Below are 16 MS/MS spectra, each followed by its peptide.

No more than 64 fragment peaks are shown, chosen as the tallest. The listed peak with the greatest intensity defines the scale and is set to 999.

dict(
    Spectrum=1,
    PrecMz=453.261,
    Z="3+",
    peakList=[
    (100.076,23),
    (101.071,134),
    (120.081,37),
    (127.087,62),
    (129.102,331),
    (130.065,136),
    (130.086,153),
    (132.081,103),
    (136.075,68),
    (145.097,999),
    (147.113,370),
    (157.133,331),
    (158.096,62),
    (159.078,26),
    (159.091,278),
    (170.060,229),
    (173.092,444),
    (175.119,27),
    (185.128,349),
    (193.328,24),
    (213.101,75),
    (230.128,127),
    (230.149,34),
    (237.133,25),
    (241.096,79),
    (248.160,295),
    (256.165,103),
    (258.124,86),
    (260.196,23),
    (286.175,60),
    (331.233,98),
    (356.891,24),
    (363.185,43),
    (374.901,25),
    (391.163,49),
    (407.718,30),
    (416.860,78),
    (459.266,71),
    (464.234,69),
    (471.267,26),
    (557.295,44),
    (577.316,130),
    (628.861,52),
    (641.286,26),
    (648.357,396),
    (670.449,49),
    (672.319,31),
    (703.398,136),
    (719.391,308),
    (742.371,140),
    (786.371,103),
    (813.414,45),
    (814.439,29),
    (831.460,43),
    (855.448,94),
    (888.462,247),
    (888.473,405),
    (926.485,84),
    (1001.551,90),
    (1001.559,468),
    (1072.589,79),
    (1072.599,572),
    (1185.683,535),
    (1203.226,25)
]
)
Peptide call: TALALGQKEDALK (confidence 0.99)
Bonds covered: 10 of 12
Residues the ladder does not order: K8-D10
Fragment ions:
imm. Q 101.071
y1-H2O 129.102
y1-NH3 130.086
a2 145.097
y1 147.113
int. AL-CO 157.133
b2 173.092
int. AL 185.128
int. ALA 256.165
y2 260.196
b3 286.175
y3 331.233
y7-NH3 2+ 407.718
y5-H2O 557.295
y12 2+ 628.861
y6 703.398
y7 831.460
y8 888.473
y9 1001.559
y10 1072.599
y11 1185.683

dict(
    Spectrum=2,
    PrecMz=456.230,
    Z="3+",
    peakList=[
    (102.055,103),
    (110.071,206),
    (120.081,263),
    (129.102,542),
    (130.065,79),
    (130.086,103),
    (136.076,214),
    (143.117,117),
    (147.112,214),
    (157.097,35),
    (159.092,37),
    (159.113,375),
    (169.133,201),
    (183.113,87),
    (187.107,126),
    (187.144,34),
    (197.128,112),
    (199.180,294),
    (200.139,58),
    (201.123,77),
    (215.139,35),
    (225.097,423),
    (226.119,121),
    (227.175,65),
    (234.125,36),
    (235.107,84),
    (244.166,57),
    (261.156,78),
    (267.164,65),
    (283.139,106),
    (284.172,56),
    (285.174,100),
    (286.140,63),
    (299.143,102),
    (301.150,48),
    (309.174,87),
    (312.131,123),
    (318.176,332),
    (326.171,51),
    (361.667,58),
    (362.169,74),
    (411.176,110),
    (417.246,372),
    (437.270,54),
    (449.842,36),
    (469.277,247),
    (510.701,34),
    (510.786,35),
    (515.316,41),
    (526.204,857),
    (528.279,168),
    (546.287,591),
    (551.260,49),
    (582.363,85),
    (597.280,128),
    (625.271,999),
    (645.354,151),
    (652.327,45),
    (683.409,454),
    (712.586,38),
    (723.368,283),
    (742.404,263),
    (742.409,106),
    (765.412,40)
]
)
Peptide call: SHWDVPVEVGNK (confidence 0.99)
Bonds covered: 10 of 11
Organism: Flavobacterium johnsoniae
Residues the ladder does not order: S1-H2
Fragment ions:
imm. E 102.055
imm. H 110.071
y1-H2O 129.102
y1-NH3 130.086
y1 147.112
int. VG 157.097
imm. W 159.092
int. VP-CO 169.133
int. VP 197.128
b2 225.097
y2 261.156
int. EVG 286.140
y3-NH3 301.150
y3 318.176
int. PVE 326.171
b6 2+ 361.667
b3 411.176
y4 417.246
b4 526.204
y5-H2O 528.279
y5 546.287
a5 597.280
b5 625.271
y6 645.354
y7 742.409

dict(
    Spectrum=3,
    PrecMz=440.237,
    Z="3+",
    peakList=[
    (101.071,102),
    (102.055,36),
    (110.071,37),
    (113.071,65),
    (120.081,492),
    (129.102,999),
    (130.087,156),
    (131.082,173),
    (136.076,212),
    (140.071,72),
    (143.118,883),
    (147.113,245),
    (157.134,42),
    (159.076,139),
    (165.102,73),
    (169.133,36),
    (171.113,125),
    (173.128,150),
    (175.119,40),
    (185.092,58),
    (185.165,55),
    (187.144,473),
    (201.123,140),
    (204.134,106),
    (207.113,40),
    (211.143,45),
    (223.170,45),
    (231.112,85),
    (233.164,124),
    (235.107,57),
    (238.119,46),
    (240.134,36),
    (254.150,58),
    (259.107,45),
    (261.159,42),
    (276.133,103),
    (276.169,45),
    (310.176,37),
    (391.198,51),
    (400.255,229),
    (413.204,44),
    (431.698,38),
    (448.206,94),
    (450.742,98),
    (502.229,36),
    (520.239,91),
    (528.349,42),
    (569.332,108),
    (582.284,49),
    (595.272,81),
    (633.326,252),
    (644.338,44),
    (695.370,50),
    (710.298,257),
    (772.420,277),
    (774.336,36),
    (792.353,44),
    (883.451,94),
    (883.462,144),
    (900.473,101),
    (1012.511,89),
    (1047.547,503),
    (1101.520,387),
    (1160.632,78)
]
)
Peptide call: ASLFQDEKPVGK (confidence 0.99)
Bonds covered: 8 of 11
Organism: Flavobacterium johnsoniae
Residues the ladder does not order: A1-S2, D6-E7, P9-V10
Fragment ions:
imm. Q 101.071
imm. E 102.055
imm. F 120.081
y1-H2O 129.102
y1-NH3 130.087
a2 131.082
y1 147.113
b2 159.076
y2 204.134
b3-H2O 254.150
y4 400.255
y8 2+ 450.742
y5 528.349
y7 772.420
b7-NH3 774.336
y8-NH3 883.451
y8 900.473
y9 1047.547
y10 1160.632

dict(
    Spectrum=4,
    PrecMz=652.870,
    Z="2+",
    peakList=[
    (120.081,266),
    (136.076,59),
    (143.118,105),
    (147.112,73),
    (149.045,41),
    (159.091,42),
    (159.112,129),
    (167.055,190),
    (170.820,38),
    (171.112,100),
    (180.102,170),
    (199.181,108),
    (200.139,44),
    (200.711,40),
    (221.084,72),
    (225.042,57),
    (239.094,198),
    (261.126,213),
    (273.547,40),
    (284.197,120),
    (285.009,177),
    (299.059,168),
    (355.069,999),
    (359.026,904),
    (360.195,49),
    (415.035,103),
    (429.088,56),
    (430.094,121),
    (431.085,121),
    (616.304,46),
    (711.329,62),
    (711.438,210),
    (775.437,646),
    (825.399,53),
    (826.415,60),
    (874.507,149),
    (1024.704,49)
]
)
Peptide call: GILM(ox)VPM(ox)GLTLK (confidence 0.90)
Bonds covered: 5 of 11
Residues the ladder does not order: G1-I2, P6-L11
Fragment ions:
a2 143.118
y1 147.112
b2 171.112
b3 284.197
y7-CH4SO 711.438
y7 775.437
y8 874.507

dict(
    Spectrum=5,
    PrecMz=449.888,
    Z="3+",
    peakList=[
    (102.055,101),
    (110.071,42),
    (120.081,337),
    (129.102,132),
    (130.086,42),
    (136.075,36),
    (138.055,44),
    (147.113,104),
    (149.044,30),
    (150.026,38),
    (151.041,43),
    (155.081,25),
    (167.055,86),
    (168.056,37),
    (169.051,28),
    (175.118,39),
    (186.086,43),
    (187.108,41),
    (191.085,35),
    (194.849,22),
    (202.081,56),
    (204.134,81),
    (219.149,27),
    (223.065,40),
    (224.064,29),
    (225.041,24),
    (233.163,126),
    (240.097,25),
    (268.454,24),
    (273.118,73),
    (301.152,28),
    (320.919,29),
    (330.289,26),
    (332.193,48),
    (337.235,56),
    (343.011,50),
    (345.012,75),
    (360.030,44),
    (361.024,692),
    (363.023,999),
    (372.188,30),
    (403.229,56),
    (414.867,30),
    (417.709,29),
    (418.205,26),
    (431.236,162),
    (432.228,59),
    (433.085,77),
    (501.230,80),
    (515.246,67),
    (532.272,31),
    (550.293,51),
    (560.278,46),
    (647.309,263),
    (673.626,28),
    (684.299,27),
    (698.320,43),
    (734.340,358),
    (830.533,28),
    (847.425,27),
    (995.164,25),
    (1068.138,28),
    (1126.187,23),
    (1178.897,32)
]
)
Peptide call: VSNAEISSEQQR (confidence 0.99)
Bonds covered: 9 of 11
Organism: Flavobacterium johnsoniae
Residues the ladder does not order: V1-S2
Fragment ions:
imm. E 102.055
y1 175.118
b2 187.108
int. SNA 273.118
b3 301.152
b4 372.188
y3 431.236
b5 501.230
y9-H2O 2+ 515.246
y4 560.278
y5 647.309
y6 734.340
y7 847.425

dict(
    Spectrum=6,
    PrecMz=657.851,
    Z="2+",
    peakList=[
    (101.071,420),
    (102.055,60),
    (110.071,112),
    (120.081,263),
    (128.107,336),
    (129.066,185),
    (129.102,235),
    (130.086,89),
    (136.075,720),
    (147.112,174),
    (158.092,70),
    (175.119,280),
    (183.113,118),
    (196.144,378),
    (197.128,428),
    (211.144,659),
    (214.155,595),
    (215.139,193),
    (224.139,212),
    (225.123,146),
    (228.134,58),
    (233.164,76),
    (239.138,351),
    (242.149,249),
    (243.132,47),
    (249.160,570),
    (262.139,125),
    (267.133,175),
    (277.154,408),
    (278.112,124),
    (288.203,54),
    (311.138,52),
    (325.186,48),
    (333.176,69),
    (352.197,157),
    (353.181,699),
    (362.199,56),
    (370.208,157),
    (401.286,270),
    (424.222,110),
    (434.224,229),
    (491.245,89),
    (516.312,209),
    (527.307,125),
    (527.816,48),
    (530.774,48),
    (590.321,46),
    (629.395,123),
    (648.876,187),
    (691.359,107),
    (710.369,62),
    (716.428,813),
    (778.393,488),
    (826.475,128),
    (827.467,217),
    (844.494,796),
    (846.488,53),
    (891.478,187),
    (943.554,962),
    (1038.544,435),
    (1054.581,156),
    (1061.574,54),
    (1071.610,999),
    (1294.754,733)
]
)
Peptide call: IYFLSTVENTK (confidence 0.99)
Bonds covered: 7 of 10
Organism: Flavobacterium johnsoniae
Residues the ladder does not order: I1-Y2, T6-V7, N9-T10
Fragment ions:
imm. E 102.055
imm. F 120.081
y1-H2O 129.102
y1-NH3 130.086
imm. Y 136.075
y1 147.112
a2 249.160
b2 277.154
y3 362.199
b3 424.222
y4 491.245
y6 691.359
y7 778.393
y8 891.478
y9 1038.544

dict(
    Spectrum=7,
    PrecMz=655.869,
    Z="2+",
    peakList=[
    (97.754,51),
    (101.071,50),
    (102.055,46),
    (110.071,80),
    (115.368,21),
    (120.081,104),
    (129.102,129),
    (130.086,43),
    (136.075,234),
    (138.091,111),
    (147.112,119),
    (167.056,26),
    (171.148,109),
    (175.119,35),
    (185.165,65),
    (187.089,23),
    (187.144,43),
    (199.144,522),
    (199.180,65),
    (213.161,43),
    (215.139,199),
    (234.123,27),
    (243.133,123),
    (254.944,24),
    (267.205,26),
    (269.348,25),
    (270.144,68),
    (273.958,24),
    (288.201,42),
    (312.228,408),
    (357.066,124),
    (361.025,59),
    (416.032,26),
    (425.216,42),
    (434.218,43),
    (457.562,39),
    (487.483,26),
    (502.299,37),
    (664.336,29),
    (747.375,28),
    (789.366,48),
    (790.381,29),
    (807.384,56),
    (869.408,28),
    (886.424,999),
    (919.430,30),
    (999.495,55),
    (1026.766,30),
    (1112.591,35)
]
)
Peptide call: VVIIPGDDGLNAK (confidence 0.99)
Bonds covered: 6 of 12
Organism: Flavobacterium johnsoniae
Residues the ladder does not order: G6-D8, G9-A12
Fragment ions:
y1-H2O 129.102
y1-NH3 130.086
y1 147.112
a2 171.148
int. VI-CO 185.165
b2 199.144
int. VI 213.161
b3 312.228
y5 502.299
y8 789.366
y9 886.424
y11 1112.591

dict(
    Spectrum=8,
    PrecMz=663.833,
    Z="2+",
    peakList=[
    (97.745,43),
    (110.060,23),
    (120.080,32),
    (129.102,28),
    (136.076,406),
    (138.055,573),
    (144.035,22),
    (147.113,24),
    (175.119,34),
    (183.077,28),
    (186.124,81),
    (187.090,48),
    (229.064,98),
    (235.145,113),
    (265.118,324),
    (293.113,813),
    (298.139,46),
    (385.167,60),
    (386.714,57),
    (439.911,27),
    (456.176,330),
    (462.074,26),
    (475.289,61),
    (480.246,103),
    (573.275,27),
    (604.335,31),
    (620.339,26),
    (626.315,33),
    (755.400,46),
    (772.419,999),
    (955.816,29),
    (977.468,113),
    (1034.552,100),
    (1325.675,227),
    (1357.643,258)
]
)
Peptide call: YEYVPAESIQK (confidence 0.99)
Bonds covered: 6 of 10
Organism: Flavobacterium johnsoniae
Residues the ladder does not order: Y1-E2, P5-A6, S8-Q10
Fragment ions:
y1-H2O 129.102
imm. Y 136.076
y1 147.113
a2 265.118
b2 293.113
int. PAE 298.139
y7 2+ 386.714
b3 456.176
y4 475.289
y5 604.335
int. PAESIQ 626.315
y7-NH3 755.400
y7 772.419
y9 1034.552

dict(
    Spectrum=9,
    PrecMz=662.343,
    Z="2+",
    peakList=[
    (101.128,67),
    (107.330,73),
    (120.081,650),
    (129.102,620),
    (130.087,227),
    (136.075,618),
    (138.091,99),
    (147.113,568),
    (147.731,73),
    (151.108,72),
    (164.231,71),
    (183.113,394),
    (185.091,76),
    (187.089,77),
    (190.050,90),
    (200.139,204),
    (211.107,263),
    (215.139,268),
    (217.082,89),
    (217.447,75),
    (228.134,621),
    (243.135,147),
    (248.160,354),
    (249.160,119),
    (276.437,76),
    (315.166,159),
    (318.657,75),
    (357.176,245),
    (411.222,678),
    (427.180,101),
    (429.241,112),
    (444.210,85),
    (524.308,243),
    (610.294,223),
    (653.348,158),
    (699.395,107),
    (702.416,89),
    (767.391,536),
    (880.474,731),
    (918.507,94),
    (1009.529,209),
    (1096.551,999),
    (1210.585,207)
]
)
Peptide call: LNSELNEIYTK (confidence 0.99)
Bonds covered: 10 of 10
Organism: Flavobacterium johnsoniae
Residues the ladder does not order: none
Fragment ions:
y1-H2O 129.102
y1-NH3 130.087
imm. Y 136.075
y1 147.113
a2 200.139
b2-NH3 211.107
int. EL-CO 215.139
int. SE 217.082
b2 228.134
int. EL 243.135
y2 248.160
b3 315.166
int. ELN 357.176
y3 411.222
b4-NH3 427.180
b4 444.210
y4 524.308
y5 653.348
y6 767.391
y7 880.474
y8 1009.529
y9 1096.551
y10 1210.585

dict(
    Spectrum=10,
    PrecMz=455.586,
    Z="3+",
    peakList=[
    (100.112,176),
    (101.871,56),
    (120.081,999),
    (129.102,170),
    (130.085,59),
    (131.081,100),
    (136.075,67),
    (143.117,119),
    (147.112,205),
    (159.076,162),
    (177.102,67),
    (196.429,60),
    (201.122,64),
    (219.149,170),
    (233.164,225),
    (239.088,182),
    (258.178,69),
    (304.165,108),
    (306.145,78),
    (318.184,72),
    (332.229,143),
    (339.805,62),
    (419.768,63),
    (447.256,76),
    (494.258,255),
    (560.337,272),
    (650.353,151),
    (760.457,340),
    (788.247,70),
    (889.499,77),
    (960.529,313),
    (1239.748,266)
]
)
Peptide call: TGFVAESLLDGKK (confidence 0.99)
Bonds covered: 9 of 12
Residues the ladder does not order: T1-G2, S7-L8, G11-K12
Fragment ions:
imm. F 120.081
y1-H2O 129.102
y1-NH3 130.085
a2 131.081
y1 147.112
b2 159.076
int. SL 201.122
y2-NH3 258.178
int. GFV 304.165
b3 306.145
y3 332.229
y4 447.256
y5 560.337
y7 760.457
y8 889.499
y9 960.529

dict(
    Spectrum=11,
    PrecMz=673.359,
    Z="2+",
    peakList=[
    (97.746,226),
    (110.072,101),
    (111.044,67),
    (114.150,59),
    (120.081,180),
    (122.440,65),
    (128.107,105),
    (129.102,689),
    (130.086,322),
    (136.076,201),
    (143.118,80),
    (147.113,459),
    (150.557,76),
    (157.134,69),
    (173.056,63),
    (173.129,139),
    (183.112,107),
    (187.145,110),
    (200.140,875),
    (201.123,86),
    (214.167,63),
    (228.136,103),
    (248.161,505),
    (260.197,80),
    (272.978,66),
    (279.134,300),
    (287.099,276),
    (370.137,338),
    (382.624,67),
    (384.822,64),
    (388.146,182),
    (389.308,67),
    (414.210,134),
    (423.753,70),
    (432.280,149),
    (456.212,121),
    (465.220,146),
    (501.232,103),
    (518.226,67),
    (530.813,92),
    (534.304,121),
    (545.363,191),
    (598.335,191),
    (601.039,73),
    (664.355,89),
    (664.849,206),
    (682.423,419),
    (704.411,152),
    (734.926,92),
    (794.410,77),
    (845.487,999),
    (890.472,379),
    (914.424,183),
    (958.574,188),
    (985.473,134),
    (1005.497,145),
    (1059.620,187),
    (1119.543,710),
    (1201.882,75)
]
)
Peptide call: DGNTLYHLAITK (confidence 0.99)
Bonds covered: 10 of 11
Organism: Flavobacterium johnsoniae
Residues the ladder does not order: D1-G2
Fragment ions:
imm. H 110.072
y1-H2O 129.102
y1-NH3 130.086
imm. Y 136.076
y1 147.113
b2 173.056
y2 248.161
b3 287.099
b4-H2O 370.137
b4 388.146
y4 432.280
b5 501.232
y5 545.363
precursor-H2O 2+ 664.355
precursor-NH3 2+ 664.849
y6 682.423
y7 845.487
b8 914.424
y8 958.574
b9 985.473
y9 1059.620

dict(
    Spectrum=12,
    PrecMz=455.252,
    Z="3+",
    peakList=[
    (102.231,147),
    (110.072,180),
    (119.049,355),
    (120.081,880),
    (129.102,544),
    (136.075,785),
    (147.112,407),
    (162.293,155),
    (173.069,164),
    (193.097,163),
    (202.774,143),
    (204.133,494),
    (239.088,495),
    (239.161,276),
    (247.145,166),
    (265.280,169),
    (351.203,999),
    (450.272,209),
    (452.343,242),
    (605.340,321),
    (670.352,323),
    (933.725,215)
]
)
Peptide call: KFLFSAGYVFGK (confidence 0.90)
Bonds covered: 5 of 11
Organism: Flavobacterium johnsoniae
Residues the ladder does not order: K1-A6, G7-Y8
Fragment ions:
imm. F 120.081
y1-H2O 129.102
imm. Y 136.075
y1 147.112
y2 204.133
int. VF 247.145
y3 351.203
y4 450.272
b5-H2O 605.340
y6 670.352

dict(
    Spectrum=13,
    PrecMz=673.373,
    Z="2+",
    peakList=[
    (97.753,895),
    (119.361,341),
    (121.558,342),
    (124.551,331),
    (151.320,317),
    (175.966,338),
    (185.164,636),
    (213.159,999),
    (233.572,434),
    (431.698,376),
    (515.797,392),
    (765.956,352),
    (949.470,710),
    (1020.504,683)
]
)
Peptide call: LVLADLM(ox)DLAQK (confidence 0.90)
Bonds covered: 3 of 11
Organism: Flavobacterium johnsoniae
Residues the ladder does not order: L1-V2, D5-K12
Fragment ions:
a2 185.164
b2 213.159
y8 949.470
y9 1020.504

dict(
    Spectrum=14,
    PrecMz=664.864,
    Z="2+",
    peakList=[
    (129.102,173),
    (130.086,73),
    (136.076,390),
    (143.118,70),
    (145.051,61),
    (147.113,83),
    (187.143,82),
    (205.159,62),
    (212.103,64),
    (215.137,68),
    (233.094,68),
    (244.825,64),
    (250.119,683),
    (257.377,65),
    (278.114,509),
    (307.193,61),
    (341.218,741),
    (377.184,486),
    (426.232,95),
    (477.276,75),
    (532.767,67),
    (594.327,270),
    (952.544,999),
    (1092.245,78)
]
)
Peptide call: NYVPINTSVPPK (confidence 0.90)
Bonds covered: 4 of 11
Organism: Flavobacterium johnsoniae
Residues the ladder does not order: N1-Y2, P4-V9
Fragment ions:
y1-H2O 129.102
y1-NH3 130.086
imm. Y 136.076
y1 147.113
a2 250.119
b2 278.114
y3 341.218
b3 377.184
int. PINT 426.232
y9 952.544

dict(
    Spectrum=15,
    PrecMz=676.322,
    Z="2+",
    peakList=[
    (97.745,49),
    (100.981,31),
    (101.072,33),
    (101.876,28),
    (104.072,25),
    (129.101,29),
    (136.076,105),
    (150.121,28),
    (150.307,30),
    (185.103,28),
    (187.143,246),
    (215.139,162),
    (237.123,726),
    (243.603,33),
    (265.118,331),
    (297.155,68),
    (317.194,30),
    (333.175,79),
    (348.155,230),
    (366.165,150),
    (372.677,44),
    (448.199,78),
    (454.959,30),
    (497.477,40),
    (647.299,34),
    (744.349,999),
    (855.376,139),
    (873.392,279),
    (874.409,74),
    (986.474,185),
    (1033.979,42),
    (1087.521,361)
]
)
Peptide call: TYTIEPAQDGEK (confidence 0.99)
Bonds covered: 7 of 11
Residues the ladder does not order: T1-Y2, A7-Q8, G10-K12
Fragment ions:
imm. Q 101.072
y1-H2O 129.101
imm. Y 136.076
int. TI-CO 187.143
int. TI 215.139
a2 237.123
b2 265.118
int. PAQ 297.155
y3 333.175
b3-H2O 348.155
b3 366.165
y7 2+ 372.677
y4 448.199
y6 647.299
y7 744.349
y8-H2O 855.376
y8 873.392
y9 986.474
y10 1087.521

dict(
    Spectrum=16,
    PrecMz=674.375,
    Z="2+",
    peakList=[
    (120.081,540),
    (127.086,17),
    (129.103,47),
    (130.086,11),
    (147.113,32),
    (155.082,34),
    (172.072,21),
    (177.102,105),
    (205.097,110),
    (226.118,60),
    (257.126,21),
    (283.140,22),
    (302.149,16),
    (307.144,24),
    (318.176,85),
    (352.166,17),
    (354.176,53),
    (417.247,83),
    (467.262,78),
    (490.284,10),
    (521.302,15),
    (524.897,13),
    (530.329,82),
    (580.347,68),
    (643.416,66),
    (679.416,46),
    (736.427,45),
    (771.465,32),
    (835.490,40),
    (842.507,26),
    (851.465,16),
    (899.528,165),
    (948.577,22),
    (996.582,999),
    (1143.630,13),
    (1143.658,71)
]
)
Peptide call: GFFPGAQIIVGNK (confidence 0.99)
Bonds covered: 10 of 12
Organism: Flavobacterium johnsoniae
Residues the ladder does not order: G1-F2, G11-N12
Fragment ions:
imm. F 120.081
int. PG-CO 127.086
y1-H2O 129.103
y1-NH3 130.086
y1 147.113
int. PG 155.082
int. GN 172.072
a2 177.102
b2 205.097
int. PGA 226.118
int. GAQ 257.126
int. FPG 302.149
y3 318.176
b3 352.166
int. PGAQ 354.176
y4 417.247
int. PGAQI 467.262
y10-NH3 2+ 490.284
y5 530.329
int. PGAQII 580.347
y6 643.416
y7 771.465
y8 842.507
y9 899.528
y10 996.582
y11 1143.658

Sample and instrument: Derived from Flavobacterium johnsoniae. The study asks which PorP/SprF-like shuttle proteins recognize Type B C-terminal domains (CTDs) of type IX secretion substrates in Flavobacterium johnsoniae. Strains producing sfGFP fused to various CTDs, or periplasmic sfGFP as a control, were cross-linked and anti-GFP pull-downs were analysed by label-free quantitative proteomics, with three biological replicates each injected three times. Digestion protease: trypsin. Instrument used: Q Exactive Plus. Fragment peaks have been charge-reduced to 1+ wherever their charge could be determined.